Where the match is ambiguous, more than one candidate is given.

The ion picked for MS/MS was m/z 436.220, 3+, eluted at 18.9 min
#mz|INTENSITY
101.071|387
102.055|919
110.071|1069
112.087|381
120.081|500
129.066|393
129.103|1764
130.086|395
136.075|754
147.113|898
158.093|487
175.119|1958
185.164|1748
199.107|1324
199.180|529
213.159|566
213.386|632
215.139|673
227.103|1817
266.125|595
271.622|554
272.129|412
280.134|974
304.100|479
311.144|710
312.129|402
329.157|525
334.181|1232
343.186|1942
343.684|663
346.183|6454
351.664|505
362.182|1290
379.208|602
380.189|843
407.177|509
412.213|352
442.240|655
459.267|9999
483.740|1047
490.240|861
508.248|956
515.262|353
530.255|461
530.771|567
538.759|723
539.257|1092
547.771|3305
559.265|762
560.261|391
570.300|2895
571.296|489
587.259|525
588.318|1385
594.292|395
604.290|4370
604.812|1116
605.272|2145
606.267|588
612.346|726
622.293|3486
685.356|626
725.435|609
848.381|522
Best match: EIHQNPELGNR [near certain]
Modified residues: none | Monoisotopic mass: 1305.6426 Da | Cleavages seen: 7 of 10 | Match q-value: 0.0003 | Observed mass: 1305.638 Da
Peak annotations: 101.071 imm Q; 102.055 a1; 110.071 imm H; 112.087 imm R-NH3; 158.093 y1-NH3; 175.119 y1; 199.107 internal PE-CO; 215.139 a2; 227.103 internal PE; 266.125 internal HQ; 329.157 y3-NH3; 334.181 y6-H2O²⁺; 343.186 y6²⁺; 346.183 y3; 351.664 b6-NH3²⁺; 362.182 b3-H2O; 379.208 internal IHQ; 380.189 b3; 442.240 y4-NH3; 459.267 y4; 490.240 b4-H2O; 508.248 b4; 570.300 y5-H2O; 588.318 y5; 604.290 b5-H2O; 605.272 b5-NH3; 622.293 b5; 685.356 y6; 848.381 b7

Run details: The biological material was derived from Maribacter sp. MAR_2009_72. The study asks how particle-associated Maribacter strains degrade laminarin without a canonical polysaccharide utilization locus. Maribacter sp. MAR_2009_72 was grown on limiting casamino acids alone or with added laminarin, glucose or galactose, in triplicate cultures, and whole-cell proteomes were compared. The digestion used trypsin. The instrument in this experiment was Q Exactive HF; ions were fragmented by HCD.